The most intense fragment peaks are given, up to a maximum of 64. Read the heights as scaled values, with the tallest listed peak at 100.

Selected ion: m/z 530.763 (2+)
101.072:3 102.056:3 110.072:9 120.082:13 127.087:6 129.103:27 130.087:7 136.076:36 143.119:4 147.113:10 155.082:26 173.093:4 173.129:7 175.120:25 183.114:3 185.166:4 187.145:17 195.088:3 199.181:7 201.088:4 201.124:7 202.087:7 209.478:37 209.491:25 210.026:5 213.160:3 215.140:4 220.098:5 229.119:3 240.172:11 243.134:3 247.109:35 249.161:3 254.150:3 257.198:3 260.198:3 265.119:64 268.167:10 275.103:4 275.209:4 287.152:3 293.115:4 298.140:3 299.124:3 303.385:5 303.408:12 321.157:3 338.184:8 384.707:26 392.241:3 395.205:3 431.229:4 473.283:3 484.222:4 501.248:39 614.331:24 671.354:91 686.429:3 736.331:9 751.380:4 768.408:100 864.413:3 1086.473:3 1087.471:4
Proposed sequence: EYPGIYYR
Conf.: 0.99
Formula: C51H69N11O14
Backbone bonds with an ion: 6 of 7
Protein match: Large ribosomal subunit protein bL17m (mRpL17, Q9W0S6)
Location: 122-129
Order taken from the database: E1-Y2
Peaks accounted for:
101.072 3 ?
102.056 3 a1
110.072 9 ?
120.082 13 ?
127.087 6 internal PG-CO
129.103 27 ?
130.087 7 ?
136.076 36 Imm-Y
143.119 4 ?
147.113 10 ?
155.082 26 internal PG
173.093 4 ?
173.129 7 ?
175.120 25 y1
183.114 3 ?
185.166 4 ?
187.145 17 ?
195.088 3 ?
199.181 7 ?
201.088 4 ?
201.124 7 ?
202.087 7 ?
209.478 37 ?
209.491 25 ?
210.026 5 ?
213.160 3 ?
215.140 4 ?
220.098 5 ?
229.119 3 ?
240.172 11 ?
243.134 3 ?
247.109 35 ?
249.161 3 ?
254.150 3 ?
257.198 3 ?
260.198 3 ?
265.119 64 a2
268.167 10 internal PGI
275.103 4 b2-H2O
275.209 4 ?
287.152 3 ?
293.115 4 b2
298.140 3 ?
299.124 3 ?
303.385 5 ?
303.408 12 ?
321.157 3 y2-NH3
338.184 8 y2
384.707 26 y6++
392.241 3 ?
395.205 3 ?
431.229 4 internal YPGI
473.283 3 ?
484.222 4 y3-NH3
501.248 39 y3
614.331 24 y4
671.354 91 y5
686.429 3 ?
736.331 9 ?
751.380 4 y6-NH3
768.408 100 y6
864.413 3 ?
1086.473 3 ?
1087.471 4 ?

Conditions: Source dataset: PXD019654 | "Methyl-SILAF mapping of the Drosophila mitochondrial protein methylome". The sample originates from Drosophila melanogaster. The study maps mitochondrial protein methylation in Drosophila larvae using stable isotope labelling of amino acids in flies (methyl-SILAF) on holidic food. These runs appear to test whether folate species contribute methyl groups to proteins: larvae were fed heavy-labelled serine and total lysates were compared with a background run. The digestion used trypsin. Fragmentation was carried out by HCD.